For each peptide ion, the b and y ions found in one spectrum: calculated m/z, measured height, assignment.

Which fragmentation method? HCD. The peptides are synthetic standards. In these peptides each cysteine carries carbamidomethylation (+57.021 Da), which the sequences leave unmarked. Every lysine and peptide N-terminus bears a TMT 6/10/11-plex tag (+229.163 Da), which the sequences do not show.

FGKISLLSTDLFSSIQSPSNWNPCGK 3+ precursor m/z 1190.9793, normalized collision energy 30
* 376.276 -> 19 = y1,
* 433.297 -> 14 = y2,
* 609.405 -> 8 = b7²⁺,
* 644.819 -> 17 = y9²⁺,
* 690.381 -> 100 = y4,
* 760.958 -> 42 = b10²⁺,
* 804.424 -> 42 = y5,
* 817.500 -> 36 = b11²⁺,
* 891.034 -> 25 = b12²⁺,
* 934.550 -> 22 = b13²⁺,
* 978.066 -> 22 = b14²⁺,
* 990.503 -> 19 = y6,
* 1034.608 -> 11 = b15²⁺,
* 1098.638 -> 28 = b16²⁺,
* 1142.154 -> 22 = b17²⁺,
* 1288.631 -> 67 = y9,
* 1290.652 -> 11 = y21²⁺,
* 1375.663 -> 22 = y10,
* 1503.721 -> 11 = y11

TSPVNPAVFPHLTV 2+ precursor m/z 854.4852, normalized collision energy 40
* 110.071 -> 19 = H immonium,
* 331.218 -> 12 = b1,
* 332.218 -> 1 = y3,
* 418.250 -> 27 = b2,
* 469.277 -> 5 = y4,
* 515.303 -> 2 = b3,
* 566.330 -> 6 = y5,
* 614.371 -> 29 = b4,
* 688.880 -> 3 = b11²⁺,
* 689.380 -> 1 = y13²⁺,
* 728.414 -> 100 = b5,
* 825.467 -> 9 = b6,
* 896.504 -> 46 = b7,
* 995.572 -> 31 = b8,
* 1142.641 -> 12 = b9

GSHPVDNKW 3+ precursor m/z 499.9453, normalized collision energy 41
* 256.145 -> 10 = b3²⁺,
* 287.192 -> 12 = b1,
* 304.671 -> 2 = b4²⁺,
* 354.206 -> 1 = b5²⁺,
* 374.224 -> 53 = b2,
* 411.719 -> 3 = b6²⁺,
* 468.740 -> 1 = b7²⁺,
* 511.283 -> 100 = b3,
* 562.355 -> 13 = y2,
* 676.398 -> 23 = y3,
* 791.425 -> 34 = y4,
* 822.431 -> 2 = b6,
* 890.493 -> 13 = y5,
* 987.546 -> 5 = y6